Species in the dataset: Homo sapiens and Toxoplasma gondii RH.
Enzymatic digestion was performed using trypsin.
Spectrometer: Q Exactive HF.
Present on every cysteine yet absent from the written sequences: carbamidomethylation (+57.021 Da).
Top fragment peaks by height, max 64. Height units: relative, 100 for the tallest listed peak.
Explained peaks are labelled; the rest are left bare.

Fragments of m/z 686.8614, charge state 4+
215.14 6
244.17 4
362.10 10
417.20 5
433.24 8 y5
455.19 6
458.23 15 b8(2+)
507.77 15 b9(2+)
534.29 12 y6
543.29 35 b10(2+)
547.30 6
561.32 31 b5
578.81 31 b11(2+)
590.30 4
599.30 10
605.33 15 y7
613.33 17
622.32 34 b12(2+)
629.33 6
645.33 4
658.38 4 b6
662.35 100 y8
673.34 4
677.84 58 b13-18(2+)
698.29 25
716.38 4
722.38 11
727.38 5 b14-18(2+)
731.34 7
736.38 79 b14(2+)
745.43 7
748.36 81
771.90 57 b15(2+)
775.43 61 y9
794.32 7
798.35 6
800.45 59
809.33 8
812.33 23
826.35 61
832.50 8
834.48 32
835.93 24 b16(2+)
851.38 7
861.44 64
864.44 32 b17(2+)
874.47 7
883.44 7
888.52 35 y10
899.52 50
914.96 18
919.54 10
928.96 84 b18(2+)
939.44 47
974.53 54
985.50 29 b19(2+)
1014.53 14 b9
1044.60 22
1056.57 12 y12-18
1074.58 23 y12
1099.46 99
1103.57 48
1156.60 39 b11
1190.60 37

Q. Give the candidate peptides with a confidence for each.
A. HRPVAPPCVAASEVAQGEILGATGGATK, probability 0.99

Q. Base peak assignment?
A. Assignment for m/z 662.35: y8, i.e. the last 8 residues (GATGGATK), charge 1+.

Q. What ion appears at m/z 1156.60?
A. What appears at m/z 1156.60 is b11, namely the first 11 residues (HRPVAPPCVAA), charge 1+.